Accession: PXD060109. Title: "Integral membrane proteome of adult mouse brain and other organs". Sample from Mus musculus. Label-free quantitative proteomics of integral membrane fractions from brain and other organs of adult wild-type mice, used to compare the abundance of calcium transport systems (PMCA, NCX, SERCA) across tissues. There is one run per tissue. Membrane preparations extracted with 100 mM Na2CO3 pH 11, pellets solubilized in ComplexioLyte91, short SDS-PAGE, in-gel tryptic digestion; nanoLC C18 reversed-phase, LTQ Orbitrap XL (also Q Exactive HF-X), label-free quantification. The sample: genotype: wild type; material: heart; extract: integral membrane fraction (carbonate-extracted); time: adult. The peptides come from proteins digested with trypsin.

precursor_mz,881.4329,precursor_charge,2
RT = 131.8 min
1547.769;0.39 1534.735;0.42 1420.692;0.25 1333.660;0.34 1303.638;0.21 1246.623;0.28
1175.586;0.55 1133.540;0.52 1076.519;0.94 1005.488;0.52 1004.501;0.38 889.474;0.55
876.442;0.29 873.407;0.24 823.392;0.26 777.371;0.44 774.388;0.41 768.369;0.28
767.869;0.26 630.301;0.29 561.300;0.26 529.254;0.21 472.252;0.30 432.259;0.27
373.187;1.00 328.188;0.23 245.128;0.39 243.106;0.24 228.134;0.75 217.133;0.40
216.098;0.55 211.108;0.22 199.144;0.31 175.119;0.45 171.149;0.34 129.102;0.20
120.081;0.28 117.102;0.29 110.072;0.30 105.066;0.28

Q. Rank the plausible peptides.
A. VQNSSLEDSQIEKER
P(correct): 99%

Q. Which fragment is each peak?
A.
y(1) 175.119
b(2)-NH3 211.108
b(2) 228.134
y(3) 432.259
y(4) 561.300
y(13)++ 767.869
y(13)++ iso1 768.369
y(14)-NH3++ 823.392
y(7) 889.474
y(8) 1004.501
y(9) 1133.540
y(10) 1246.623
y(11) 1333.660
y(12) 1420.692
y(13) 1534.735

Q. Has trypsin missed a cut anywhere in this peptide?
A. Cleavage did not occur after K13; the total is 1.

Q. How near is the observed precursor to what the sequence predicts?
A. Taking 881.4343 as the calculated m/z, the error equals -1.6 ppm.

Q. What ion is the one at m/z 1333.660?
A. For m/z 1333.660, the assignment is y(11): the last 11 residues (SLEDSQIEKER), charge 1+.

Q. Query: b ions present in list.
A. b2.